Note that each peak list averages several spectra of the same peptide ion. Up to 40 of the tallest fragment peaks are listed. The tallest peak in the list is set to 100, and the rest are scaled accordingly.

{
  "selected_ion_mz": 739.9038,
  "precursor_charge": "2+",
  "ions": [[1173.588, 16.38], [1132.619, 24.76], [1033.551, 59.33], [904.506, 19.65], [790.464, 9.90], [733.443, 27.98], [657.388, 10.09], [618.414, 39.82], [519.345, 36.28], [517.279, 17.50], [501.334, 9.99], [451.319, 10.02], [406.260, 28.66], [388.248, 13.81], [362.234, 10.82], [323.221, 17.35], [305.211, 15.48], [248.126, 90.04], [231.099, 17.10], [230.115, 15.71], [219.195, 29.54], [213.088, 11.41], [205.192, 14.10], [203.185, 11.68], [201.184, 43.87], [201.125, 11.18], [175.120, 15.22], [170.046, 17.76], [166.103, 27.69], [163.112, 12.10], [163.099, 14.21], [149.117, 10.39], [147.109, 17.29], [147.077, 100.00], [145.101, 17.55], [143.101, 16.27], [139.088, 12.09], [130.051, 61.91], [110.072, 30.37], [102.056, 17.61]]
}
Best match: (itraq8)-TIVN(deam)GNEVVTQ [confident, 99%]
Modifications: an iTRAQ 8-plex tag on the N-terminus and deamidation on N4; Explained intensity: 60%; Backbone bonds with an ion: 10 of 10; Source protein: N-acetylglucosamine-6-phosphate deacetylase (nagA, P0AF18); Location: 372-382; Order not shown by the fragments: none
Identified fragments: y1 (147.077); y2 (248.126); b1 (406.260); b2 (519.345); b3 (618.414); b4 (733.443); b5 (790.464); b6 (904.506); b7 (1033.551); b8 (1132.619); y1-NH3 (130.051); y2-H2O (230.115); y2-NH3 (231.099); b2-H2O (501.334); int(VT) (201.125); immonium E (102.056); cleaved tag (305.211)

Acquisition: Organism: Escherichia coli. Fragmentation | HCD.